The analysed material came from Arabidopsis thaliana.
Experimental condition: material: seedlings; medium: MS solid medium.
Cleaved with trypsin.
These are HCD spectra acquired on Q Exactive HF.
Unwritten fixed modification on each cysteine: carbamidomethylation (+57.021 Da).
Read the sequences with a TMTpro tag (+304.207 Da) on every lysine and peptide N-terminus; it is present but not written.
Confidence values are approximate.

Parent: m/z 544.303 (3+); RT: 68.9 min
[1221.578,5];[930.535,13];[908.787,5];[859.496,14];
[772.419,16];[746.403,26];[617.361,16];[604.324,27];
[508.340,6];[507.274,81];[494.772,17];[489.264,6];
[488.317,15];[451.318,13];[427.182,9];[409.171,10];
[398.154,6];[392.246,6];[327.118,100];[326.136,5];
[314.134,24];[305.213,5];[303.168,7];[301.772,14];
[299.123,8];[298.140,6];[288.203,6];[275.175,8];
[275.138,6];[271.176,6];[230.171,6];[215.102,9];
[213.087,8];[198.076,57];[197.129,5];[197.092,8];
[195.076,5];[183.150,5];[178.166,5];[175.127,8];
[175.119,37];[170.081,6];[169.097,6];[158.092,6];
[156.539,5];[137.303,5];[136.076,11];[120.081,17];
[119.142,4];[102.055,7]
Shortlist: {"SDPPAIEESLLR": "99%"}
Elemental formula: C65[13C]7H120N16[15N]2O24
Bond coverage: 10 of 11
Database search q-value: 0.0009
Order not fixed by the main ion series: S9-L10
Peaks accounted for: {"imm E": 102.055, "y1-NH3": 158.092, "y1": 175.119, "y2-NH3": 271.176, "y2": 288.203, "cleaved tag": 305.213, "b1": 392.246, "y4": 488.317, "b2-H2O": 489.264, "b2": 507.274, "b3": 604.324, "y5": 617.361, "y6": 746.403, "b5": 772.419, "y7": 859.496, "y8": 930.535}